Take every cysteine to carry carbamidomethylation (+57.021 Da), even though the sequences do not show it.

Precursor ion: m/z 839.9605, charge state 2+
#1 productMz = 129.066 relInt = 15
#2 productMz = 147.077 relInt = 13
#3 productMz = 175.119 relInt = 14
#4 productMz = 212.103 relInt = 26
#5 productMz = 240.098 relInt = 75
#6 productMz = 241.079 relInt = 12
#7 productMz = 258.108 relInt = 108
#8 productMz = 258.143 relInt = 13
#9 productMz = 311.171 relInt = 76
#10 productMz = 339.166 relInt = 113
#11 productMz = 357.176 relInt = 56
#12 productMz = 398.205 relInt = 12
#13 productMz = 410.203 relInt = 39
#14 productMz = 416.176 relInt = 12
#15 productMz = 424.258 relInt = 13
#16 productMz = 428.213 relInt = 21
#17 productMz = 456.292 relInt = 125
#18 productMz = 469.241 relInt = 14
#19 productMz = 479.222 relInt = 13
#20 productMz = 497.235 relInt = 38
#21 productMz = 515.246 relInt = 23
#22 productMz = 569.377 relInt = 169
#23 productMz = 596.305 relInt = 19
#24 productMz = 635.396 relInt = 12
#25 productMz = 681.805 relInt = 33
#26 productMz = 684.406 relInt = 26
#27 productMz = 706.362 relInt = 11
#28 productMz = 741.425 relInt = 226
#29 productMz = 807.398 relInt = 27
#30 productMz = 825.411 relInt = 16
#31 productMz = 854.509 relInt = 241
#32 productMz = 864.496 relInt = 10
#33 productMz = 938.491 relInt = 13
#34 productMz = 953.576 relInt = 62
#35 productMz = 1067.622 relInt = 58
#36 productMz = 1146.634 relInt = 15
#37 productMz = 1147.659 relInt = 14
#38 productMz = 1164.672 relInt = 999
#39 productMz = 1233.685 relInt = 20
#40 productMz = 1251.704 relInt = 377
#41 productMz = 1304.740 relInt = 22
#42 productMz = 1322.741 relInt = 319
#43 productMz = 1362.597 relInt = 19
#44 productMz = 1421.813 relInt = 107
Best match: EQVASPNVIGDIPALR
Estimated confidence: very strong
Modifications: none | Chemical formula: C73H123N21O24 | Theoretical neutral mass: 1677.9050 Da | Intensity explained: 95% | Bonds covered: 12 of 15 | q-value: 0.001 | Precursor neutral mass: 1677.906 Da | Order not shown by the fragments: E1-Q2, P13-L15
Fragment assignments: 175.119 = y1, 212.103 = PN internal, 240.098 = b2-H2O, 241.079 = b2-NH3, 258.108 = b2, 258.143 = VAS internal, 311.171 = PNV internal, 339.166 = b3-H2O, 357.176 = b3, 398.205 = SPNV internal, 410.203 = b4-H2O, 424.258 = PNVI internal, 428.213 = b4, 456.292 = y4, 497.235 = b5-H2O, 515.246 = b5, 569.377 = y5, 596.305 = PNVIGD internal, 684.406 = y6, 741.425 = y7, 807.398 = b8-H2O, 825.411 = b8, 854.509 = y8, 938.491 = b9, 953.576 = y9, 1067.622 = y10, 1164.672 = y11, 1233.685 = y12-H2O, 1251.704 = y12, 1304.740 = y13-H2O, 1322.741 = y13, 1421.813 = y14

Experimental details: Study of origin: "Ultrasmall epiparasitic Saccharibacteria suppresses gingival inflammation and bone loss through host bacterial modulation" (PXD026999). The sample under study is from Schaalia odontolytica. The study asks how association with the ultrasmall epibiont Saccharibacteria (TM7) changes its host bacterium Schaalia odontolytica XH001 and its ability to induce periodontal inflammation. Cell wall proteomes of XH001 cultures with and without the TM7 epibiont (5 biological replicates each) were compared by nanoLC-MS/MS. Sample conditions: material: cell wall; medium: brain heart infusion (BHI) broth; time: 24 h growth; extract: mutanolysin-released cell wall proteins. The protein sample was treated with trypsin for digestion. Recorded on Orbitrap Fusion.